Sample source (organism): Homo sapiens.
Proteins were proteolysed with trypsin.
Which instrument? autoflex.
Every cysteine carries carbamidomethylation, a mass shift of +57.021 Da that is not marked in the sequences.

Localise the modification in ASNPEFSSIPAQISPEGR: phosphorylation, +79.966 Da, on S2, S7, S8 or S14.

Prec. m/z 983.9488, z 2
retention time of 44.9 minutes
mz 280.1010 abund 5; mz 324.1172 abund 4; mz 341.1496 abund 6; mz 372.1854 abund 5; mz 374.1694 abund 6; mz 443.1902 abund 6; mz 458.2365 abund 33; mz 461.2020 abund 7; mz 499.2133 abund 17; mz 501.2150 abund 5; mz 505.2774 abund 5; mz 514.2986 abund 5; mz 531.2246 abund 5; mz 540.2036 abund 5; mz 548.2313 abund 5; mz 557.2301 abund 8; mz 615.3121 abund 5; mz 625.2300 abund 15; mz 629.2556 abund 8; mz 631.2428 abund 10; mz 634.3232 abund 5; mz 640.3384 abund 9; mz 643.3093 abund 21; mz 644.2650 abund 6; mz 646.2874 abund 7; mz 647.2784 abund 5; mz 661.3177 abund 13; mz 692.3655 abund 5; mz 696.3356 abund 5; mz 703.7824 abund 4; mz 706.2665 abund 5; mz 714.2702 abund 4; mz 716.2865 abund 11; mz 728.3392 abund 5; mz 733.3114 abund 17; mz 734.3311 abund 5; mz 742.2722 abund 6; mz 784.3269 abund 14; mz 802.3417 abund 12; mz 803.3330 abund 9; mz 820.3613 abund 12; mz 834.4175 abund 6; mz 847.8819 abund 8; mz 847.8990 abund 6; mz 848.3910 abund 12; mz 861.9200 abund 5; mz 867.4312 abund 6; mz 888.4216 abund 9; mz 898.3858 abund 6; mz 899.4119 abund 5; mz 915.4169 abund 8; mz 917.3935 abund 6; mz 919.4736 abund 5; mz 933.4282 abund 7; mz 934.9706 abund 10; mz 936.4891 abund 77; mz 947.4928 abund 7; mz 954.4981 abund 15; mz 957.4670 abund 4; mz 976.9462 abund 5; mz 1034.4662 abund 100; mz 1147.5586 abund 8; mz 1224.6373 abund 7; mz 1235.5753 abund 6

y5 at 625.2300, b8 at 820.3613 and y9 at 1034.4662 will fit S14 but will not fit S8. The fragment evidence, y5 at 625.2300, b7 at 733.3114 and y9 at 1034.4662, agrees with S14 but not with S7. Supporting ion data: b5 at 499.2133, b7 at 733.3114 and y9 at 1034.4662. Fit: S14, not S2. It is on S14, making the peptide ASNPEFSSIPAQIS(ph)PEGR.

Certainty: 0.99
Fragment assignments: 374.1694 -> int. PEF, 458.2365 -> y4, 461.2020 -> int. PEFS, 499.2133 -> b5, 625.2300 -> y5, 629.2556 -> b6-17, 640.3384 -> y6-98, 646.2874 -> b6, 661.3177 -> y12^2, 716.2865 -> b7-17, 733.3114 -> b7, 802.3417 -> b8-18, 803.3330 -> b8-17, 820.3613 -> b8, 847.8990 -> y15^2, 915.4169 -> b9-18, 933.4282 -> b9, 934.9706 -> p-98^2, 936.4891 -> y9-98, 1034.4662 -> y9, 1147.5586 -> y10